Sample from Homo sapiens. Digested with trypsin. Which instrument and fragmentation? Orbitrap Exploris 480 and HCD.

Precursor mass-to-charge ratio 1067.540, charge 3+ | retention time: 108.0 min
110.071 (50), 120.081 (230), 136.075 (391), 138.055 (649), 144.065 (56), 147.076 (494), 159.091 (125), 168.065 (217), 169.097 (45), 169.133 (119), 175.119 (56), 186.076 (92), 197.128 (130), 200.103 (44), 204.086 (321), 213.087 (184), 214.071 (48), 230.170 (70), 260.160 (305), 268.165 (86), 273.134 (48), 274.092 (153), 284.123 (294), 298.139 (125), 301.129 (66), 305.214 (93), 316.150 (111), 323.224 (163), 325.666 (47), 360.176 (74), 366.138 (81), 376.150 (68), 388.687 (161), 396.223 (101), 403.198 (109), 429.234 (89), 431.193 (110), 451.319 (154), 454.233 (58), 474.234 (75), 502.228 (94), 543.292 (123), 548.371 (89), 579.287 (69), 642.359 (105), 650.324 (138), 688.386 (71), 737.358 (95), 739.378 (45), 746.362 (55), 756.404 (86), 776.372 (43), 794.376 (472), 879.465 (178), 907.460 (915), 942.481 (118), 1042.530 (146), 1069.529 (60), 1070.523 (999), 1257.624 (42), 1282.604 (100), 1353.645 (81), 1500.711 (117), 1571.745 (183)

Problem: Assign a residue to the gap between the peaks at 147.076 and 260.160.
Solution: Between the peaks lies a gap of 113.084, matching leucine or isoleucine (L/I), for which the residue mass is 113.084.

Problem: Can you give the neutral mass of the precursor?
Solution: The value is 3199.598 Da, the product of (m/z − 1.00728) and 3.

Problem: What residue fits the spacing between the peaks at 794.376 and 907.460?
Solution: The two peaks differ by 113.084; this matches leucine or isoleucine (L/I), residue mass 113.084.

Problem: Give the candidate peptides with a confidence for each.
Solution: [TMTpro]-GGC[Carbamidomethyl]ASGLYPDAFAPVAQFVNWIDSIIQ (prob. 0.99)

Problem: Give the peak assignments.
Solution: 120.081 is imm. F; 136.075 is imm. Y; 147.076 is y1; 159.091 is imm. W; 169.097 is int(AP); 169.133 is int(PV-CO); 197.128 is int(PV); 200.103 is int(AQ); 213.087 is int(PD); 260.160 is y2; 268.165 is int(APV); 273.134 is int(NW-CO); 284.123 is int(PDA); 298.139 is int(IDS-H2O); 301.129 is int(NW); 305.214 is tag ion; 316.150 is int(IDS); 376.150 is int(YPD); 396.223 is int(PVAQ); 429.234 is int(IDSI); 431.193 is int(PDAF); 502.228 is int(WIDS); 543.292 is int(PVAQF); 579.287 is b3; 642.359 is int(PVAQFV); 650.324 is b4; 688.386 is y6; 737.358 is b5; 776.372 is b6-H2O; 794.376 is b6; 879.465 is a7; 907.460 is b7; 1042.530 is a8; 1070.523 is b8; 1282.604 is b10; 1353.645 is b11; 1500.711 is b12; 1571.745 is b13